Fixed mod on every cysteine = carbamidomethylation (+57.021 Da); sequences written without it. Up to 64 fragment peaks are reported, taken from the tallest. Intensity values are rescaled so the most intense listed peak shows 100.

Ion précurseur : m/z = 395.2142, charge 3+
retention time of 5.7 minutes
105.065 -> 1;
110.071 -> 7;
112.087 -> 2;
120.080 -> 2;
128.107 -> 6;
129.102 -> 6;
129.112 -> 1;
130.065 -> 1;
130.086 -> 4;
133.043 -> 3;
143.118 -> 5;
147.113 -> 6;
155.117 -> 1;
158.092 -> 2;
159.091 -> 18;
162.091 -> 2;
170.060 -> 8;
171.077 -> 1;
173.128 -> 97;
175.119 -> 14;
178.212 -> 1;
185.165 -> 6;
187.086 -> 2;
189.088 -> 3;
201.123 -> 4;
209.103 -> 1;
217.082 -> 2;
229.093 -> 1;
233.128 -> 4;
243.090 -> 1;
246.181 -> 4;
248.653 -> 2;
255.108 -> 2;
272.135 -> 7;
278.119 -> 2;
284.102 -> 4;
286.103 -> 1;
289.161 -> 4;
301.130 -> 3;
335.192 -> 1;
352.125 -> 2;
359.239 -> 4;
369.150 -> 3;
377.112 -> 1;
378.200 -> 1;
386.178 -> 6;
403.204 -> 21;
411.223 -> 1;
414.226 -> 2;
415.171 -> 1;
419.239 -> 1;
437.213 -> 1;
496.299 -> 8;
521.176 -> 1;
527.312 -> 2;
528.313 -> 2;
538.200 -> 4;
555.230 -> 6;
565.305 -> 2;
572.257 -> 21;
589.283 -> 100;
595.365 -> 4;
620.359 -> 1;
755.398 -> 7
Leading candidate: LVSECVHALR 0.90
Calculated monoisotopic mass: 1182.6179 Da; Explained intensity: 14%; Precursor neutral mass: 1182.621 Da
Assignments:
  110.071 immonium H
  112.087 immonium R-17
  129.112 immonium R
  133.043 immonium C(cam)
  158.092 y1-17
  175.119 y1
  185.165 a2
  248.653 y4(2+)
  359.239 y3
  378.200 y6(2+)
  411.223 b4-18
  496.299 y4
  595.365 y5
  755.398 y6

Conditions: Experimental condition: material: cells. Enzyme: trypsin. Instrument used: Orbitrap Fusion Lumos.